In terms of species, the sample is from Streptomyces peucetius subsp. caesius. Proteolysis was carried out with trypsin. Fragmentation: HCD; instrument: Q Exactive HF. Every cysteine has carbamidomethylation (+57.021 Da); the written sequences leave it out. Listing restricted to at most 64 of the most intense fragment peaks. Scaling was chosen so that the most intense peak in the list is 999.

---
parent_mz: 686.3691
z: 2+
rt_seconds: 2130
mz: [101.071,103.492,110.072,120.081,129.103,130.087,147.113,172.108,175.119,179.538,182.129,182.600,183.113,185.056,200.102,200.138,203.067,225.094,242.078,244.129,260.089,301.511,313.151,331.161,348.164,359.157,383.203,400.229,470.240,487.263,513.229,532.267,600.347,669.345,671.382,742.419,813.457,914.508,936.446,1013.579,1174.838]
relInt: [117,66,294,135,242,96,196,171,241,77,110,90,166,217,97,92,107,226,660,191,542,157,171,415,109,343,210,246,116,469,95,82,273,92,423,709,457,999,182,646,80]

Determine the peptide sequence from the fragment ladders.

The 2+ precursor at m/z 686.3691 corresponds to a neutral mass of 1370.724 Da.

y ions in order from the C-terminus, measured from water plus a proton (19.018):
y1 175.119: +156.101 = R
y3 400.229: +225.110 = possibly P + Q
y4 487.263: +87.034 = S
y5 600.347: +113.084 = L/I
y6 671.382: +71.035 = A
y7 742.419: +71.037 = A
y8 813.457: +71.038 = A
y9 914.508: +101.051 = T
y10 1013.579: +99.071 = V
The gap from the last y ion to the whole peptide (MH+) is 358.15, which corresponds to a gap of unknown composition

Take a proton (1.007) as the start and read the b series from the N-terminus:
b2 203.067: +202.060 = possibly A + M, or D + S
b3 260.089: +57.022 = G
b4 359.157: +99.068 = V

Result: (202.060 Da)GVVTAAALS(225.110 Da)R, incomplete where a mass is shown. L is written for L/I.

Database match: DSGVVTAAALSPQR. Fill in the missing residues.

The gap of 202.060 is DS, calculated 202.059.
The gap of 225.110 is PQ, calculated 225.111.
Peptide mass: 1370.715 Da (calculated).

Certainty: 0.99
Fragment annotation: y1 (175.119) | y3 (400.229) | y4 (487.263) | y5 (600.347) | y6 (671.382) | y7 (742.419) | y8 (813.457) | y9 (914.508) | y10 (1013.579) | b2 (203.067) | b3 (260.089) | b4 (359.157) | y3-17 (383.203) | y4-17 (470.240) | b2-18 (185.056) | b3-18 (242.078) | a4 (331.161) | SGV internal (244.129) | SPQ internal (313.151) | immonium Q (101.071)